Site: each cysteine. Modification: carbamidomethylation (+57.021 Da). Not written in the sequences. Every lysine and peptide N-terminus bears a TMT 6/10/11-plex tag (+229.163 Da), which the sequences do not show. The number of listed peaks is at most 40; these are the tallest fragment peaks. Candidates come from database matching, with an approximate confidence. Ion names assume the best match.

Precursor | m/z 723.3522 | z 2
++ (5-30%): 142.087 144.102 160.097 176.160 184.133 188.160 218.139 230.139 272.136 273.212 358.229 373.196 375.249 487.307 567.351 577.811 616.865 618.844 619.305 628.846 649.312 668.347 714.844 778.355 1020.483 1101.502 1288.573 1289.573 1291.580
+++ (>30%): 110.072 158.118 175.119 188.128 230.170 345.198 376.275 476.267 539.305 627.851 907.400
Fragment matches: imm(H) 110.072, y1 175.119, tag ion 230.170, y2-NH3 272.136, b1 345.198, y4 539.305, b3 649.312, y5 668.347, p-NH3++ 714.844, b4 778.355, b5 907.400, b6 1020.483, y8 1101.502
Ranked matches:
#1 DNW(+3.99)EELHNR (prob. 90%)
Modifications: oxidation to kynurenine on W3
Formula: C58[13C]4H93N18[15N]O21
Calculated mass: 1444.6898 Da
Precursor mass error: +0.0 ppm
Bonds covered: 6 of 8
Protein match: Puromycin-sensitive aminopeptidase (Npepps, Q11011)
Species: Mus musculus
Precursor neutral mass: 1444.690 Da
Order taken from the database: N2-W3, H7-N8

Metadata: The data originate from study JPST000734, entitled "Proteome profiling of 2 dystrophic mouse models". The sample was sourced from Mus musculus. Conditions of this sample: strain: C57BL/6 background; material: tibialis anterior muscle; health: mixed: healthy and Duchenne muscular dystrophy models; multiplexed genotypes: wild type, mdx, mdx52 (3 mice each); fraction: IEF fraction 53. The protease used was trypsin. MS2 spectra: HCD, acquired on Q Exactive.